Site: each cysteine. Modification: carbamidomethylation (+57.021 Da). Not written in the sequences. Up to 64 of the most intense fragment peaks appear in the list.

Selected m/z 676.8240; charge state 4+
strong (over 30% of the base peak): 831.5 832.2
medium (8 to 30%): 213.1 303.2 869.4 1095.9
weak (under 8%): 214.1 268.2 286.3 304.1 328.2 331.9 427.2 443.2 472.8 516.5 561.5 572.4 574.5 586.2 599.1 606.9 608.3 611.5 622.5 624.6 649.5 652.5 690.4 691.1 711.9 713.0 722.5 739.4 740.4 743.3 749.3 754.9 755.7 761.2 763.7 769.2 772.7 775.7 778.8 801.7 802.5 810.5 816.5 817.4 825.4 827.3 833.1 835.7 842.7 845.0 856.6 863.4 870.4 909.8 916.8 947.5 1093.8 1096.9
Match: VLN[Deamidated]DEFGIEHGIMTTVHAYTGDQR - probable, 95%
Elemental formula: C117H178N32O40S
Calculated monoisotopic mass: 2703.2599 Da
Mass error: +2.6 ppm
Bond coverage: 7 of 23
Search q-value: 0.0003
Protein: Glyceraldehyde-3-phosphate dehydrogenase (H641_06730, U1EWK7)
Residues: 164-187
Precursor neutral mass: 2703.267 Da
Matched peaks: {"y2": 303.2, "y6": 739.4, "y7": 810.5, "y12++": 690.4, "y22+++": 831.5, "y23+++": 869.4, "b2": 213.1, "b4": 443.2, "y6 iso1": 740.4}

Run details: The sample was sourced from Cutibacterium granulosum DSM 20700. Digested with trypsin. Mass spectrometer: Orbitrap Fusion Lumos. Fragmentation method: CID. Low-resolution MS/MS; allow 0.5 m/z on fragment masses.